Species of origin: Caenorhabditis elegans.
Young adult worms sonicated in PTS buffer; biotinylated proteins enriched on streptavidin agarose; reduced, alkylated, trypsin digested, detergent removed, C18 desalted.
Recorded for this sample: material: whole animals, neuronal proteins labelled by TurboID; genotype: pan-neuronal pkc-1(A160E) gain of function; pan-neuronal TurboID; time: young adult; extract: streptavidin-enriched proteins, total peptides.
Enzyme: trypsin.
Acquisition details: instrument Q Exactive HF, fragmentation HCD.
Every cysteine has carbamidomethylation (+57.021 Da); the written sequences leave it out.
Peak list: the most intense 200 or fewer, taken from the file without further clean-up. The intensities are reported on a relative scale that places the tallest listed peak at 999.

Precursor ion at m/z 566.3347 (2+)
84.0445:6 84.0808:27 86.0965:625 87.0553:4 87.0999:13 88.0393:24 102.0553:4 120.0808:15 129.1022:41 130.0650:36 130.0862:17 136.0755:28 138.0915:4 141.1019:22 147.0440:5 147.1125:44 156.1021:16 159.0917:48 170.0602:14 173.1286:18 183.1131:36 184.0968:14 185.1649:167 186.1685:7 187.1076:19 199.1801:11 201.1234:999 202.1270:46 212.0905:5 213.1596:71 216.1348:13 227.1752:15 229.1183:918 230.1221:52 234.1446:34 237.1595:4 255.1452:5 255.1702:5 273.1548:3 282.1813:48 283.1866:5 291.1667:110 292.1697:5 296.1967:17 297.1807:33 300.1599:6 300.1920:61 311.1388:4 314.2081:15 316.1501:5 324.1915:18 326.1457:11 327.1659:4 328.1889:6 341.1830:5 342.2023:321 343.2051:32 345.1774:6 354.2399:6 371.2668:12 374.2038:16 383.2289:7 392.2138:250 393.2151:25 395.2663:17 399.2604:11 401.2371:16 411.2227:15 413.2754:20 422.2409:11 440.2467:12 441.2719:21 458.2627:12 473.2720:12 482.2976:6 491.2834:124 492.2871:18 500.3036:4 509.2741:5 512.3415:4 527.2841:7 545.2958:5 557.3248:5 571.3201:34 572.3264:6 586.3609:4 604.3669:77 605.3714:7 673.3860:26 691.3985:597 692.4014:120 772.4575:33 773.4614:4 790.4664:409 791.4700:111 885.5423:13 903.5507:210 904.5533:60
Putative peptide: DLLVSLVTGSK
Certainty: 0.99
Other candidates: none found
Modifications: none | Elemental formula: C50H90N12O17 | Calculated monoisotopic mass: 1130.6547 Da | Mass error: +0.1 ppm | Share of listed intensity explained: 92% | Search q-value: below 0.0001 | Protein: Annexin (nex-1, G5EEA8) | Protein's organism: Caenorhabditis elegans | Precursor neutral mass: 1130.655 Da
Marked peaks: 84.0808 (imm K-NH3); 86.0965 (imm L/I); 87.0999 (imm L/I M+1); 88.0393 (a1); 129.1022 (y1-H2O); 130.0862 (y1-NH3); 147.1125 (y1); 185.1649 (internal-LV-CO); 186.1685 (internal-LV-CO M+1); 187.1076 (internal-VS); 199.1801 (internal-LL-CO); 201.1234 (a2); 202.1270 (a2 M+1); 213.1596 (internal-LV); 216.1348 (y2-H2O); 227.1752 (internal-LL); 229.1183 (b2); 230.1221 (b2 M+1); 234.1446 (y2); 273.1548 (y3-H2O); 282.1813 (internal-LVS-H2O); 283.1866 (internal-LVS-H2O M+1); 291.1667 (y3); 292.1697 (y3 M+1); 300.1920 (internal-LVS); 314.2081 (a3); 324.1915 (b3-H2O); 342.2023 (b3); 343.2051 (b3 M+1); 345.1774 (internal-VTGS); 374.2038 (y4-H2O); 392.2138 (y4); 393.2151 (y4 M+1); 399.2604 (internal-VSLV); 401.2371 (internal-SLVT); 413.2754 (a4); 441.2719 (b4); 473.2720 (y5-H2O); 491.2834 (y5); 492.2871 (y5 M+1); 500.3036 (y10-NH3^2); 557.3248 (prec-H2O^2); 586.3609 (y6-H2O); 604.3669 (y6); 605.3714 (y6 M+1); 673.3860 (y7-H2O); 691.3985 (y7); 692.4014 (y7 M+1); 772.4575 (y8-H2O); 773.4614 (y8-H2O M+1); 790.4664 (y8); 791.4700 (y8 M+1); 885.5423 (y9-H2O); 903.5507 (y9); 904.5533 (y9 M+1)